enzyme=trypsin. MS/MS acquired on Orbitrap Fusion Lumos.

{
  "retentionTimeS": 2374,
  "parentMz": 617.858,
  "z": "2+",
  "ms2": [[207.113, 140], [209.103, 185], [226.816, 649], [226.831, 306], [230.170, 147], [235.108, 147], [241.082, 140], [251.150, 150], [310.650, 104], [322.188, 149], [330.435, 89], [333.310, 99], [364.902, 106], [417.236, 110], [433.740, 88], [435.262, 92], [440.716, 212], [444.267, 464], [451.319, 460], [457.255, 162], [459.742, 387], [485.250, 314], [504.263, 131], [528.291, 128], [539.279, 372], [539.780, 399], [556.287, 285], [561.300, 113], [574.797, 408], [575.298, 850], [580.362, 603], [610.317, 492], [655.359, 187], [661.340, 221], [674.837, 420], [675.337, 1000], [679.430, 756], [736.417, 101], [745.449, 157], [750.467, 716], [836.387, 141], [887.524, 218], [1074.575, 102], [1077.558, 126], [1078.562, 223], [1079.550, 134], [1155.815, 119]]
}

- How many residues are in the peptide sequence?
  The peptide has 8 residues.

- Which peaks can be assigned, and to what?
  451.319 y1+, 580.362 y2+, 679.430 y3+, 750.467 y4+, 887.524 y5+, 444.267 y5++, 235.108 b2+, 485.250 b4+, 556.287 b5+, 655.359 b6+, 435.262 y5-H2O++, 207.113 a2+, 457.255 a4+, 528.291 a5+, 322.188 internal-IHA

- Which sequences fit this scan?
  AYIHAVEK(tmtpro)
How sure: 99%

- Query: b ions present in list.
  b2, b4, b5 and b6.

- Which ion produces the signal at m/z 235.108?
  That peak, m/z 235.108, is b2+: the first 2 residues (AY), charge 1+.

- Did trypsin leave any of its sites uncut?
  There are none.

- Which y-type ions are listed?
  y1, y2, y3, y4 and y5.